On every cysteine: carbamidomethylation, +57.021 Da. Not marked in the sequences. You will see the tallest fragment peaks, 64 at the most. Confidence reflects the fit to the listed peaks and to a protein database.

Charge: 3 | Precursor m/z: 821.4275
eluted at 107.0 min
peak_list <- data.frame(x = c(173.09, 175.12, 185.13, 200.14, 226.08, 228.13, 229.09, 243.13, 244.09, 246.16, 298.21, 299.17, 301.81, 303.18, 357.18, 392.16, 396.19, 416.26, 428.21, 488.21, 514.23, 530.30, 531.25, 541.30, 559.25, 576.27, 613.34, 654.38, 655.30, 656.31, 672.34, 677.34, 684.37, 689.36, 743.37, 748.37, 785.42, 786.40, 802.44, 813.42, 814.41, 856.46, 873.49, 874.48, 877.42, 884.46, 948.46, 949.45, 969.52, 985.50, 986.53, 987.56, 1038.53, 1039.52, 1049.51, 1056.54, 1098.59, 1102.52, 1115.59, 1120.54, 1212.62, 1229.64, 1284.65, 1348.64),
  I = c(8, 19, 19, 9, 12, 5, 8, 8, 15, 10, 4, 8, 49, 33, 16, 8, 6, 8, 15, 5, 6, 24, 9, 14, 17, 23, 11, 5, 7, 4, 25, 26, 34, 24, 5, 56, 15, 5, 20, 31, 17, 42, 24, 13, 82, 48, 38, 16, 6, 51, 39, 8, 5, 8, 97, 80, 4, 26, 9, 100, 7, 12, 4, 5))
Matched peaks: 175.12 y1 +R; 246.16 y2 +A; 303.18 y3 +G; 416.26 y4 +L; 530.30 y5 +N; 677.34 y6 +M(+15.99); 748.37 y7 +A; 877.42 y8 +E; 948.46 y9 +A; 1049.51 y10 +T; 1120.54 y11 +A; 185.13 b2 +LA; 299.17 b3 +N; 576.27 b5 +NY; 689.36 b6 +L; 802.44 b7 +L; 873.49 b8 +A; 1229.64 b11 +IEN; 613.34 y6-CH4SO; 684.37 y7-CH4SO; 813.42 y8-CH4SO; 884.46 y9-CH4SO; 985.50 y10-CH4SO; 1056.54 y11-CH4SO; 1102.52 y11-H2O; 786.40 y15-H2O^2; 396.19 b4-NH3; 559.25 b5-NH3; 672.34 b6-NH3; 785.42 b7-NH3; 856.46 b8-NH3; 1098.59 b10-NH3; 1212.62 b11-NH3; 173.09 int(AT); 200.14 int(NI-CO); 226.08 int(EN-H2O); 228.13 int(NI); 229.09 int(NN); 243.13 int(IE); 244.09 int(EN); 298.21 int(LLA); 357.18 int(IEN); 392.16 int(NNY); 428.21 int(AIEN)
Best candidate: LANNYLLAIENIATAEAM(+15.99)NLGAR (near certain)
Formula: C106H176N30O35S
Calculated mass: 2461.2635 Da
Precursor error: -1.2 ppm
Backbone bonds with an ion: 18 of 22
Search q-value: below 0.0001

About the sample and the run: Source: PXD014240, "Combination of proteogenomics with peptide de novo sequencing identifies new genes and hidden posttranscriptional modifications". Biological source: Sordaria macrospora. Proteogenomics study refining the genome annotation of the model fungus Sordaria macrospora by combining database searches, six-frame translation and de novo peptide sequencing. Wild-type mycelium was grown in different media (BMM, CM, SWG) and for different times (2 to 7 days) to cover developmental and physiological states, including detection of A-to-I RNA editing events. Experimental condition: strain: R19027 (wild type); genotype: wild type; genome: PRJNA391581; material: mycelium; time: 7 days; medium: BMM liquid medium; method: trypsin digestion, pH 8. The protein sample was treated with trypsin for digestion.